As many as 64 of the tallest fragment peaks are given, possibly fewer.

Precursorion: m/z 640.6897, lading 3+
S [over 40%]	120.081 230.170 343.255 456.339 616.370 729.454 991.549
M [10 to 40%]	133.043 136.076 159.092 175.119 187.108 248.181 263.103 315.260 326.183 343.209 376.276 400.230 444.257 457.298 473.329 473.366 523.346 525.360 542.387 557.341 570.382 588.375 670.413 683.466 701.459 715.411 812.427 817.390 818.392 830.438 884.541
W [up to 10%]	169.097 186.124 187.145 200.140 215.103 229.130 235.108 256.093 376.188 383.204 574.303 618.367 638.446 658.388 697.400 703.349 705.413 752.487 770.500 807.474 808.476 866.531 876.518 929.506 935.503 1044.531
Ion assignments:
* 120.081 = Imm-F
* 133.043 = Imm-C(cam)
* 169.097 = internal-PA
* 175.119 = y1
* 187.108 = internal-DV-CO
* 215.103 = internal-DV
* 229.130 = y2-NH3
* 230.170 = tag ion
* 235.108 = internal-FD-CO
* 263.103 = internal-FD
* 315.260 = a1
* 326.183 = y3-NH3
* 343.209 = y3
* 343.255 = b1
* 376.188 = internal-LFD
* 444.257 = y4
* 456.339 = b2
* 557.341 = y5
* 588.375 = a3
* 616.370 = b3
* 658.388 = y6
* 697.400 = y7-H2O
* 701.459 = a4
* 715.411 = y7
* 729.454 = b4
* 812.427 = y8-H2O
* 830.438 = y8
* 876.518 = b5
* 929.506 = y9
* 991.549 = b6
* 1044.531 = y10
Proposed peptides: {"(+229.16)-ILC(+57.02)LFDVDGTLTPAR": "firm"}
Precursor error: +4.3 ppm | Explained intensity: 67% | Backbone bonds with an ion: 13 of 14 | Source protein: Phosphomannomutase 1 (Pmm1, O35621) | Protein positions: 14-28 | Stretches of unproven order: P13-A14

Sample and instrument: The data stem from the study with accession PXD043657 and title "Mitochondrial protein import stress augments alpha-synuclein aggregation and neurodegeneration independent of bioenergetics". Biological source: Mus musculus. The sample: material: spinal cord, Triton X-100 insoluble fraction; extract: 0.5% Triton X-100 insoluble fraction. The enzyme used for digestion was trypsin. Mass spectrometer used: Orbitrap Fusion Lumos.